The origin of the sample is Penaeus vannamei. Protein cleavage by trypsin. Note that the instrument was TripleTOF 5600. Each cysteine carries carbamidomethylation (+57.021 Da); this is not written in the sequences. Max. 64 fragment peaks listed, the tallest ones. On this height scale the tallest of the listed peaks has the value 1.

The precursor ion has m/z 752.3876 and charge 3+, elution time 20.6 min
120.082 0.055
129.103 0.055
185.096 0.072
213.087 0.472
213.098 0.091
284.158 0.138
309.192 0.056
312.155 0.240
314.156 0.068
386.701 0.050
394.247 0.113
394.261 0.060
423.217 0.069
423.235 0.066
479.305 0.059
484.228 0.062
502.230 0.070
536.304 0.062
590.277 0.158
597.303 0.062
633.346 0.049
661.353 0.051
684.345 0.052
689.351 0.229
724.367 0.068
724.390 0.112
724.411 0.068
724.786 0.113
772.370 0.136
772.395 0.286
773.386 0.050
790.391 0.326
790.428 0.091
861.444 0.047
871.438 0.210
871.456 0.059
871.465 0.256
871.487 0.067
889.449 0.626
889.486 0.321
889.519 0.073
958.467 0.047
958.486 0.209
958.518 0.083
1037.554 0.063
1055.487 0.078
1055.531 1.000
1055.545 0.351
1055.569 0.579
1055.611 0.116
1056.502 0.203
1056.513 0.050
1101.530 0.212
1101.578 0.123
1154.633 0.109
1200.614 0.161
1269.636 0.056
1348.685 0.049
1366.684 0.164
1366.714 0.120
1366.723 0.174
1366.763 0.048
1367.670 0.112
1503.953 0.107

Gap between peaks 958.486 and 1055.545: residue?
That is a gap of 97.059, so it matches proline (P) (residue mass 97.053).

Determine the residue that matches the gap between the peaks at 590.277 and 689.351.
Gap 99.074: valine (V), residue mass 99.068.

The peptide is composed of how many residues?
Its length is 21 residues.

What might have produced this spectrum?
{"KSSESAVTVPDVPSFSTLFEK": "99%"}

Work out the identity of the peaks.
423.217 y3 +FEK; 536.304 y4 +L; 724.390 y6 +ST; 871.456 y7 +F; 958.486 y8 +S; 1055.545 y9 +P; 1269.636 y11 +DV; 1366.684 y12 +P; 590.277 b6; 689.351 b7 +V; 790.391 b8 +T; 889.449 b9 +V; 1101.530 b11 +PD; 1200.614 b12 +V; 129.103 y1-H2O; 1348.685 y12-H2O; 724.367 y13-H2O++; 1055.531 y20-NH3++; 772.395 b8-H2O; 386.701 b8-H2O++; 1367.670 b14-NH3; 684.345 b14-NH3++; 661.353 a7; 213.087 int. PD; 284.158 int. VPS; 312.155 int. VPD; 120.082 immonium F

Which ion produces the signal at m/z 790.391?
The peak at m/z 790.391 is the ion b8, which here means the first 8 residues (KSSESAVT), charge 1+.

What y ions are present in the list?
y3, y4, y6, y7, y8, y9, y11 and y12.

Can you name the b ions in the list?
b6, b7, b8, b9, b11 and b12.

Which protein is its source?
Hemocyanin (A0A088MK65), residues 539 to 559.